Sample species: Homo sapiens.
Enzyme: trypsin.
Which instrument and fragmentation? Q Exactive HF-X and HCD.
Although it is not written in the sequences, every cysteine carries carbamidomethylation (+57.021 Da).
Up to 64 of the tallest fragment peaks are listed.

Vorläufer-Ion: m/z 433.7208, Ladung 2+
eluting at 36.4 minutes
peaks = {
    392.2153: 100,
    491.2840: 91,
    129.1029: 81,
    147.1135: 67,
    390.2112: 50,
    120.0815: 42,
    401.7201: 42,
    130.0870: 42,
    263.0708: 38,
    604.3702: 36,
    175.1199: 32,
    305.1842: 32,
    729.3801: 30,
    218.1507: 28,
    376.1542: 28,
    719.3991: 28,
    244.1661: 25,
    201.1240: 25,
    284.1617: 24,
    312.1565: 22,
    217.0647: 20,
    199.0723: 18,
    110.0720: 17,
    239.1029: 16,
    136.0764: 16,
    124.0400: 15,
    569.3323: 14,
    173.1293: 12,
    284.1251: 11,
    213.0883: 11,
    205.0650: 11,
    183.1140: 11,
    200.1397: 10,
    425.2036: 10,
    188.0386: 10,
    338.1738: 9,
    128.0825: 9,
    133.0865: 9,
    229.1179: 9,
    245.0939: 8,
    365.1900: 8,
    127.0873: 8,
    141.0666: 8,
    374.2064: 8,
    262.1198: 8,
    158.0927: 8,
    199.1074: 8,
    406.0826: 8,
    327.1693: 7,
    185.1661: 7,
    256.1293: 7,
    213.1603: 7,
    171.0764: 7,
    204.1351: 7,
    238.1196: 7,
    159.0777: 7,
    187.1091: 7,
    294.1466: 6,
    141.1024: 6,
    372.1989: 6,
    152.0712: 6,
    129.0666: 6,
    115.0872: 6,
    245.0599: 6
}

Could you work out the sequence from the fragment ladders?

With m/z 433.7208 and charge 2+, the precursor has a neutral mass of 865.427 Da.

y ladder (C-terminus first), start = water + proton (19.018):
y1 147.1135: +128.0957 = K
y2 218.1507: +71.0372 = A
y3 305.1842: +87.0335 = S
y4 392.2153: +87.0311 = S
y5 491.2840: +99.0687 = V
y6 604.3702: +113.0862 = L/I
y7 719.3991: +115.0289 = D
From the end of the y ladder to the whole peptide (MH+): 147.04 = M(+15.99)

Take a proton (1.007) as the start and read the b series from the N-terminus:
b2 263.0708: +262.0635 = a mass that would fit D + M(+15.99), or M + M
b3 376.1542: +113.0834 = L/I

matched_peptide = M(ox)DLVSSAK; calculated_mass = 865.422 Da. Caveat: nothing in these steps tells L from I.

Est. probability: 99%
Annotation:
* 147.1135 = y1 +K
* 218.1507 = y2 +A
* 305.1842 = y3 +S
* 392.2153 = y4 +S
* 491.2840 = y5 +V
* 604.3702 = y6 +L
* 719.3991 = y7 +D
* 263.0708 = b2 +M(ox)D
* 376.1542 = b3 +L
* 129.1029 = y1-H2O
* 130.0870 = y1-NH3
* 200.1397 = y2-H2O
* 201.1240 = y2-NH3
* 374.2064 = y4-H2O
* 199.0723 = b2-CH4SO
* 245.0599 = b2-H2O
* 312.1565 = b3-CH4SO
* 401.7201 = p-CH4SO++
* 425.2036 = p-NH3++
* 141.0666 = SA-H2O internal
* 159.0777 = SA internal
* 185.1661 = LV-CO internal
* 187.1091 = VS internal
* 213.1603 = LV internal
* 229.1179 = DL internal